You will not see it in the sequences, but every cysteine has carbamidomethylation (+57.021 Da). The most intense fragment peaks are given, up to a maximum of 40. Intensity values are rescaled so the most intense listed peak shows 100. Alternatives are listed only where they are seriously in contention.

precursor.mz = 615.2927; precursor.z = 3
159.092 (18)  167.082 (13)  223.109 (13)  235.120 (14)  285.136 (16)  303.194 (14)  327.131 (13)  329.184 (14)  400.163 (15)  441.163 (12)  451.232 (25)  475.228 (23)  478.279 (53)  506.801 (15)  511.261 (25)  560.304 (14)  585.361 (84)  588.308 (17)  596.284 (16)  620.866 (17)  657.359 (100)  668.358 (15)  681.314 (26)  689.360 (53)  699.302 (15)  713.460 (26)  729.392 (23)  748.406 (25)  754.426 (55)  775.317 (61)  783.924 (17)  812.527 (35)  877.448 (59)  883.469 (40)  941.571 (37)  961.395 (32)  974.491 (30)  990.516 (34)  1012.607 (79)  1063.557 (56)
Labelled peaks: 159.092 immonium W, 285.136 b2, 400.163 b3, 478.279 y4, 754.426 y6, 775.317 b6, 883.469 y7, 961.395 b7
Putative IDs:
#1 FHDFNNWEYLPHPK	0.90
Modifications: none | Monoisotopic mass: 1842.8478 Da | Share of listed intensity explained: 23% | Species: Toxoplasma gondii | Order not fixed by the main ion series: F1-H2, F4-N6, Y9-L10, P11-K14

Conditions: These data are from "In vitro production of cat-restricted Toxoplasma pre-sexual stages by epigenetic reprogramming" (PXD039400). Species in the dataset: Homo sapiens and Toxoplasma gondii RH. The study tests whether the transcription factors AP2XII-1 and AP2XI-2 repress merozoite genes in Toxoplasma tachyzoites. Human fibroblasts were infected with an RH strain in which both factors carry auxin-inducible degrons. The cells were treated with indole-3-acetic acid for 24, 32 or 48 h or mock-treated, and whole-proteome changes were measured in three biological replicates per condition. Sample conditions: strain: RH AP2XII-1 mAID / AP2XI-2 mAID; material: infected human foreskin fibroblast cells; genotype: AP2XII-1 and AP2XI-2 conditional double knockdown (auxin-inducible degron); treatment: indole-3-acetic acid (AP2 depletion); time: 48 h; medium: DMEM with 10% fetal bovine serum. Digestion of the proteins employed trypsin. Acquisition was done on Q Exactive HF.